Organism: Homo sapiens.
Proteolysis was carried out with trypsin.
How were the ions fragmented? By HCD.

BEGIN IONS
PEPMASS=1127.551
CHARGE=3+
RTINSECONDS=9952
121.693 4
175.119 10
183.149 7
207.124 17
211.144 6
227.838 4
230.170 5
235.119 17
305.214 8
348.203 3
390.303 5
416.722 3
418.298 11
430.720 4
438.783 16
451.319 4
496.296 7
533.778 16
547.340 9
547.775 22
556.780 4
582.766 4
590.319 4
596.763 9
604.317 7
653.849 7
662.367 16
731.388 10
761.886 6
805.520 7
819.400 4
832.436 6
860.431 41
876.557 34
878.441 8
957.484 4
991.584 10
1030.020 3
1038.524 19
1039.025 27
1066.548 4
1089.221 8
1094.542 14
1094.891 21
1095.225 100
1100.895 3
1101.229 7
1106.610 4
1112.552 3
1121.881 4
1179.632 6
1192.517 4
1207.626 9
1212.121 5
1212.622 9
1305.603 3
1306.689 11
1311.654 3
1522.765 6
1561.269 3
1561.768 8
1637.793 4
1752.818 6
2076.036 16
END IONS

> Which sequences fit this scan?
[+304.2071]-IEDS[+79.9663]EPHIPLIDDTDAEDDAPTK[+304.2071]R - 99%

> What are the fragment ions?
ion	m/z
b5-98	860.431
y5	876.557
y16^2 iso1	1039.025
b7-98^2	547.775
prec-98^3	1094.891
y16^2	1038.524
int PH-28	207.124
int PH	235.119
y5^2	438.783
y16	2076.036
b3	662.367
b7-98	1094.542
b1	418.298
y9	1306.689
b4-98	731.388
y1	175.119
y6	991.584
y19^2 iso1	1212.622
b2	547.340
b8-98	1207.626
b7^2	596.763
tag ion	305.214
y9^2	653.849
y4	805.520
int IP-28	183.149
b8-98^2	604.317
y6^2	496.296
y13	1752.818
y11	1522.765
int IP	211.144
y11^2	761.886
y19^2	1212.121
a1	390.303
y12^2	819.400
y12	1637.793
y7	1106.610
b6-98	957.484
b7	1192.517
prec-17^3	1121.881
int PHI	348.203
b8	1305.603

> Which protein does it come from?
Plasma membrane calcium-transporting ATPase 1 (ATP2B1, P20020), residues 1152 to 1175.

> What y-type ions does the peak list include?
y1, y4, y5, y6, y7, y9, y11, y12, y13, y16 and y19.